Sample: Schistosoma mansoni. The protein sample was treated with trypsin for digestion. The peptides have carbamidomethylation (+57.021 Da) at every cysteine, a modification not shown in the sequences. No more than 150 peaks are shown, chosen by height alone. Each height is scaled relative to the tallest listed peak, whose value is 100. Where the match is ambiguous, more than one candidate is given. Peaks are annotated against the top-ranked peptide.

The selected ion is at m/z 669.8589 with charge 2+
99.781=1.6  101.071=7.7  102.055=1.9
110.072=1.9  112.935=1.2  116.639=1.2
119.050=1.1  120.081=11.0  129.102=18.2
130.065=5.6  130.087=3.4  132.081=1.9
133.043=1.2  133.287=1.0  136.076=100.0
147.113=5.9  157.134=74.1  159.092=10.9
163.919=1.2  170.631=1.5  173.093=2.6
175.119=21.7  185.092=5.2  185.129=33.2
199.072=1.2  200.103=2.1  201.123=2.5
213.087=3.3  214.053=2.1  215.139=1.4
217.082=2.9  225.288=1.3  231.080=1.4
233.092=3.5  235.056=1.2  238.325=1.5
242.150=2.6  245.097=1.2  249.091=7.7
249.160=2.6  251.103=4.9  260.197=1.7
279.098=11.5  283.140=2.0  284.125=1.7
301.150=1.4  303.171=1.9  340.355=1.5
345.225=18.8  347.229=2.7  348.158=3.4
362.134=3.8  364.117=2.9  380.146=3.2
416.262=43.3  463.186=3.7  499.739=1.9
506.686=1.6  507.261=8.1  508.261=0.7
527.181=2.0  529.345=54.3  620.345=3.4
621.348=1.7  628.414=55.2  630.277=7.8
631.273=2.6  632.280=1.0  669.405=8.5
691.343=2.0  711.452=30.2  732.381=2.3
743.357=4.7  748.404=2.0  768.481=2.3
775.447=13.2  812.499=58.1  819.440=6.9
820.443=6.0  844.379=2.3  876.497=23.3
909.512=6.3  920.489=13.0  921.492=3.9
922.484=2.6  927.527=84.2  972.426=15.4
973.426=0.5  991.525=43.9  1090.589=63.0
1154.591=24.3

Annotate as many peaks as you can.
  136.08 imm Y
  927.53 y(9)-CH4SO
  157.13 a(2)
  1090.59 y(10)-CH4SO
  812.50 y(8)-CH4SO
  628.41 y(6)
  529.35 y(5)
  991.53 y(9)
  416.26 y(4)
  185.13 b(2)
  711.45 y(7)-CH4SO
  1154.59 y(10)
  876.50 y(8)
  175.12 y(1)
  345.23 y(3)
  775.45 y(7)
  279.10 int. YD
  249.09 int. TM(+15.99)
  251.10 int. YD-CO
  362.13 int. YDT-H2O
  463.19 int. DTM(+15.99)V
  348.16 int. TM(+15.99)V
  380.15 int. YDT
  364.12 int. DTM(+15.99)
  217.08 int. DT
  242.15 int. IAG
  527.18 int. YDTM(+15.99)
  231.08 int. TM(+15.99)-H2O
  199.07 int. DT-H2O

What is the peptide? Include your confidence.
ALYDTM(+15.99)VIAGLR
Estimated probability: 99%
Probable second peptide in the scan: KQDEEINDLTAQLCSIK, 3+, precursor 669.00. Ions: y(1) 147.11, y(2) 260.20, y(3) 347.23, y(4) 507.26, y(5) 620.35, b(5) 630.28, b(6) 743.36, y(6) 748.40, y(7) 819.44, y(8) 920.49, b(8) 972.43